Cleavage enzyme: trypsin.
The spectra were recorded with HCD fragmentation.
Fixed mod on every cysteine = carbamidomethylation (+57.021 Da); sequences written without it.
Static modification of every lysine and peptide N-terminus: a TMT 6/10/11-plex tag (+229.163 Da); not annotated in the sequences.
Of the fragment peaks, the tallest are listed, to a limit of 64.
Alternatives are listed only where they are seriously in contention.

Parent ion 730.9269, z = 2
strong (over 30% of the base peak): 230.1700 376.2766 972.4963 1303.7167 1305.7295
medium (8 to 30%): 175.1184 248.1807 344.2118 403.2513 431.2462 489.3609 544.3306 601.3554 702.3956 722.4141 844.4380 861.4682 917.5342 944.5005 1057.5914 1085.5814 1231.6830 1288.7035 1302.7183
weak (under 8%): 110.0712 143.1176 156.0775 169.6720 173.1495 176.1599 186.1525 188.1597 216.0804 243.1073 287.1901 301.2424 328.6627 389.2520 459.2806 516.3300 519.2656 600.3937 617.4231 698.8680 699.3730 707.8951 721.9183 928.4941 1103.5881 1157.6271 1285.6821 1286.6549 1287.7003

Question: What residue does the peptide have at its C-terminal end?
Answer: Lysine, K.

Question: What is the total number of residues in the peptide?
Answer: The peptide has 10 residues.

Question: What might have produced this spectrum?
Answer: {"GGSLGENQIK": "very high"}

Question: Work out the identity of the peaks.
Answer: 230.1700 tag ion, 243.1073 NQ internal, 287.1901 b1, 344.2118 b2, 376.2766 y1, 403.2513 a3, 431.2462 b3, 489.3609 y2, 544.3306 b4, 600.3937 y3-NH3, 601.3554 b5, 617.4231 y3, 721.9183 p-H2O++, 722.4141 p-NH3++, 844.4380 b7, 917.5342 y6, 944.5005 a8, 972.4963 b8, 1057.5914 a9, 1085.5814 b9

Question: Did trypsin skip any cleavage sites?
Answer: No.

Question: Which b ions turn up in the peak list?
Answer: b1, b2, b3, b4, b5, b7, b8 and b9.